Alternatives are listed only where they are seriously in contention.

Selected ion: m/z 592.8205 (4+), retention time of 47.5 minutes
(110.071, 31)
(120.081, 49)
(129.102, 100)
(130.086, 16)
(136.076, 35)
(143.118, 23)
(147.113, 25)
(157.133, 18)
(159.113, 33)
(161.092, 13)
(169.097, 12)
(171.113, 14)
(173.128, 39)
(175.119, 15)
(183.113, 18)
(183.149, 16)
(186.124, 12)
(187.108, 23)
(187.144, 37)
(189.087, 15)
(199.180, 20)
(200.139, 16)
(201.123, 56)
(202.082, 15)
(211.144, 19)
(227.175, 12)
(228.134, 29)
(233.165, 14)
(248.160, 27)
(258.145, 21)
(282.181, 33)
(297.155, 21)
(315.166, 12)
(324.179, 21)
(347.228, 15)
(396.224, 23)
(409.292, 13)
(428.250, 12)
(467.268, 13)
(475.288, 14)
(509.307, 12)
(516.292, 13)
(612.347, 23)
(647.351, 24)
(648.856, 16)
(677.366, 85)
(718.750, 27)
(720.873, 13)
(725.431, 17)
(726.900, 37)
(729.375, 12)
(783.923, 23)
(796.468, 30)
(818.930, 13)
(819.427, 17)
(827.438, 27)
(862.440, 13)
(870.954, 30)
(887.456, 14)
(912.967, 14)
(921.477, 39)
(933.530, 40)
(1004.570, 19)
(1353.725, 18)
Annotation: none made
ID: no reliable match
Neutral mass: 2367.253 Da

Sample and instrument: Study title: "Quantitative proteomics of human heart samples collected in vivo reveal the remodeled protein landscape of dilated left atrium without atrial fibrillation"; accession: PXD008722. The sample material stems from Homo sapiens. Sample details: material: right atrium biopsy; clinical group: mitral valve regurgitation; fraction: 6. Proteins were digested with trypsin. Spectra from Q Exactive, fragmentation method HCD.